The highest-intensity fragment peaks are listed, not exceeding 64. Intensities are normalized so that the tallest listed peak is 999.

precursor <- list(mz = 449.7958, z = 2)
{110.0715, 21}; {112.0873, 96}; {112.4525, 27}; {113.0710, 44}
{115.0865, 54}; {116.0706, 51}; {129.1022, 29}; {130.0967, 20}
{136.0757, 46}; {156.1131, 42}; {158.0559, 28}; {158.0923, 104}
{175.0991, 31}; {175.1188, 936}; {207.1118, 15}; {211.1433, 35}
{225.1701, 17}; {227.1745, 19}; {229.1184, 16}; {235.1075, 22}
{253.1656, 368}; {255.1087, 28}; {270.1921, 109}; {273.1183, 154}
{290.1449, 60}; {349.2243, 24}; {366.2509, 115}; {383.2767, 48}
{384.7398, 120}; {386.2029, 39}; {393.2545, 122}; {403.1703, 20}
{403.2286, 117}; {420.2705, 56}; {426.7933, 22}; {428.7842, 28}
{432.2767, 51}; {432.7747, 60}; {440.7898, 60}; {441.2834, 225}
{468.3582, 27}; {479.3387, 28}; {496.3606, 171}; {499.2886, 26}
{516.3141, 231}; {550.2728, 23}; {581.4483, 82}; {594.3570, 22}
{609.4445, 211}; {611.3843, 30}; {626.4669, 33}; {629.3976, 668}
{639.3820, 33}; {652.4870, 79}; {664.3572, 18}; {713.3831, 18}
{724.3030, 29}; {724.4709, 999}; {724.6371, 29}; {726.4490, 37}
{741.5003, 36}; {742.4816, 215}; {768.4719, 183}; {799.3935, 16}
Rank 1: LRLLIDR
Assignment confidence: 0.50
Alternative assignments: LRLLLDR (0.50)
These differ only by I and L, which have the same mass.
Observed mass: 897.577 Da
Matched peaks under the best match:
112.0873: imm(R-17)
158.0923: y1-17
175.1188: y1
227.1745: internal LL
229.1184: internal ID
253.1656: b2-17
270.1921: b2
273.1183: y2-17
290.1449: y2
366.2509: b3-17
383.2767: b3
384.7398: y6-17^2
386.2029: y3-17
393.2545: y6^2
403.2286: y3
440.7898: prec-18^2
441.2834: prec-17^2
479.3387: b4-17
496.3606: b4
499.2886: y4-17
516.3141: y4
581.4483: a5
609.4445: b5
611.3843: y5-18
629.3976: y5
724.4709: b6
768.4719: y6-17

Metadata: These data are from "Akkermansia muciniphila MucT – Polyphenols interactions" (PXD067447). The sample was taken from Akkermansia muciniphila ATCC BAA-835. The sample: strain: MucT (ATCC BAA-835); material: cells; medium: basal medium; treatment: vehicle control; time: 12 h. The proteins were cleaved with trypsin. Recorded with HCD fragmentation (instrument: Orbitrap Exploris 480).